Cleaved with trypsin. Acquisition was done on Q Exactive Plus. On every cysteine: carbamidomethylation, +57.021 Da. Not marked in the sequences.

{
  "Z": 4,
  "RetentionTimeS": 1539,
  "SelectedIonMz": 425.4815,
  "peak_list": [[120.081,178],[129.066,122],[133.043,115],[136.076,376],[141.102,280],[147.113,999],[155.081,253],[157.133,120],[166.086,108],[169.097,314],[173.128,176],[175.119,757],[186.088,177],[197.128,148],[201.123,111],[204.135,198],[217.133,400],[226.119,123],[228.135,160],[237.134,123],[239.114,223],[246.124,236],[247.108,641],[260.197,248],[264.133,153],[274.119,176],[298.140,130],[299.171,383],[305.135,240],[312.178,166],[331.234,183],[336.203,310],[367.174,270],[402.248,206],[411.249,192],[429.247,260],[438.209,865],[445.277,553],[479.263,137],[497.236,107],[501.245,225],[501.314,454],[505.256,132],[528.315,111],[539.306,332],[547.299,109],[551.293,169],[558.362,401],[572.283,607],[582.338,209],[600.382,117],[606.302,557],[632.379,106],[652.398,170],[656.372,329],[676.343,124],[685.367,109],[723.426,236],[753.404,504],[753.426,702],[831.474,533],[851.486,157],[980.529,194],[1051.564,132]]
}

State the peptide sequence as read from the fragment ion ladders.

The precursor's neutral mass is 1697.897 Da, given m/z 425.4815 and charge 4+.

Start at 19.018 (water plus a proton) and follow the y series from the C-terminus:
y1 175.119: +156.101 = R
y2 312.178: +137.059 = H
y3 411.249: +99.071 = V
y4 539.306: +128.057 = Q
y6 723.426: +184.120 = a gap that could be A + L/I
y7 851.486: +128.060 = Q
y8 980.529: +129.043 = E
y9 1051.564: +71.035 = A
Going from the last y ion to the whole peptide (MH+): 647.34 = a stretch that the mass alone does not identify

Beginning at a proton (1.007), read the b ions from the N-terminus:
b2 239.114: +238.107 = a gap that could be H + T
b3 367.174: +128.060 = Q
b4 438.209: +71.035 = A
b5 551.293: +113.084 = L/I

Given the precursor mass, the b ion at 551.293 and the y ion at 1051.564 break bonds that are 97.05 apart: P

Result: [238.107 Da]QALPAEQ[184.120 Da]QVHR, incomplete where a mass is shown. Leu and Ile weigh the same, so both are written L.

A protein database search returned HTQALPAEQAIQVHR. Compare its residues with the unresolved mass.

238.107: HT, 238.107 by calculation
184.120: AI, 184.121 by calculation
The peptide's calculated mass is 1697.896 Da.

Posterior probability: 0.99
Explained peaks:
* 438.209 = b4
* 175.119 = y1
* 539.306 = y4
* 367.174 = b3
* 723.426 = y6
* 239.114 = b2
* 980.529 = y8
* 411.249 = y3
* 551.293 = b5
* 312.178 = y2
* 851.486 = y7
* 1051.564 = y9
* 298.140 = PAE internal
* 685.367 = b13-H2O++
* 497.236 = PAEQA internal
Likely co-fragmented peptide: HVVPNEVVVQR [z=3] - b2 237.134, b3 336.203, y3 402.248, y4 501.314, b5 547.299, y5 600.382, b6 676.343